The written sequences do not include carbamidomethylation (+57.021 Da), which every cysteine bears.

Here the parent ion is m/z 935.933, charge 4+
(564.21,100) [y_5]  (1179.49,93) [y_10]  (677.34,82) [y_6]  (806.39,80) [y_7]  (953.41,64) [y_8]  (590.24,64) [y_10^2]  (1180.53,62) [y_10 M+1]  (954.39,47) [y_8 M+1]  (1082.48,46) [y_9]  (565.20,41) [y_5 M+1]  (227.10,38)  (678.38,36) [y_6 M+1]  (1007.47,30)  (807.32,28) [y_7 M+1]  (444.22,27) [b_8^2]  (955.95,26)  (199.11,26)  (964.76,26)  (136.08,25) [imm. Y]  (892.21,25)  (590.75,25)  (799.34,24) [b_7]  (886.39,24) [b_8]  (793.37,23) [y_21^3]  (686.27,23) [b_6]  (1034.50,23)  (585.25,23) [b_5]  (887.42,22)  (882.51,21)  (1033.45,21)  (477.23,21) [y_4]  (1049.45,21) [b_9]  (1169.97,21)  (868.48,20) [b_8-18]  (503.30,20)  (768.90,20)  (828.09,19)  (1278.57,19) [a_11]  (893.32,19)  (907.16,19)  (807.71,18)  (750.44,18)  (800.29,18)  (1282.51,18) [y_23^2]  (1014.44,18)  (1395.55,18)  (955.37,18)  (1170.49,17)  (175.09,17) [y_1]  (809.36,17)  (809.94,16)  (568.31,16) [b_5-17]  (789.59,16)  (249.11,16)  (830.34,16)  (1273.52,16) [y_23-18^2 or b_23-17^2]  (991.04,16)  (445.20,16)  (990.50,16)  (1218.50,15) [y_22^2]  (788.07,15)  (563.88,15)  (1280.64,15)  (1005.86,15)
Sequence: KVEIDTLSYQEGAQAVHWSCDGSPEFEISNSTR (confidence 0.99)
Chemical formula: C160H242N44O58S | Explained intensity: 60% | Protein: ATP-binding region, ATPase-like (Tery_4127, Q10X89) | Protein positions: 134-166 | Order taken from the database: K1-D5, A13-S23, N30-T32

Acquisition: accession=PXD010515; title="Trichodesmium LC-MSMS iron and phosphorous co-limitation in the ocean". organism=Trichodesmium erythraeum IMS101. Conditions of this sample: strain: IMS101. Peptides were produced with trypsin as the protease. Mass spectrometer: Orbitrap Fusion. Expect fragment mass errors of up to 0.5 m/z.